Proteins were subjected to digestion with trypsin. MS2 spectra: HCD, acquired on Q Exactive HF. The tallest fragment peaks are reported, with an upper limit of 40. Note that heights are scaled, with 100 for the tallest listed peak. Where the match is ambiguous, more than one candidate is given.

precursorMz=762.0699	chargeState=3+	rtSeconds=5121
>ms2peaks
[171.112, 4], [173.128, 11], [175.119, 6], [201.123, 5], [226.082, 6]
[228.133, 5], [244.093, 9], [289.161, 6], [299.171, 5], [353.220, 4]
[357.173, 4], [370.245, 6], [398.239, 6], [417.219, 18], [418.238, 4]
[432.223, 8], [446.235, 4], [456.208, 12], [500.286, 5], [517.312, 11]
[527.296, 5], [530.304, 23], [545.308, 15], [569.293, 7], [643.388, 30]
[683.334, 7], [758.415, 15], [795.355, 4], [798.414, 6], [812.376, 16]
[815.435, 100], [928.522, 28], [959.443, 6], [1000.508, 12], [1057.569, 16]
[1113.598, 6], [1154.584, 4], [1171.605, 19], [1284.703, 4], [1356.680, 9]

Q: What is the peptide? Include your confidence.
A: VGIGAFPTEQINEIGDLLQNR, secure

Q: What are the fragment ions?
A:
171.112: int. GI
175.119: y1
226.082: int. NE-H2O
228.133: int. IN
244.093: int. NE
289.161: y2
299.171: int. GIGA
370.245: a5
398.239: b5
417.219: y3
456.208: int. PTEQ
517.312: a6
527.296: b6-H2O
530.304: y4
545.308: b6
569.293: int. PTEQI
643.388: y5
683.334: int. PTEQIN
758.415: y6
798.414: y7-NH3
815.435: y7
928.522: y8
1000.508: b10
1057.569: y9
1113.598: b11
1154.584: y10-NH3
1171.605: y10
1356.680: b13

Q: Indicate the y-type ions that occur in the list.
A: y1, y2, y3, y4, y5, y6, y7, y8, y9 and y10.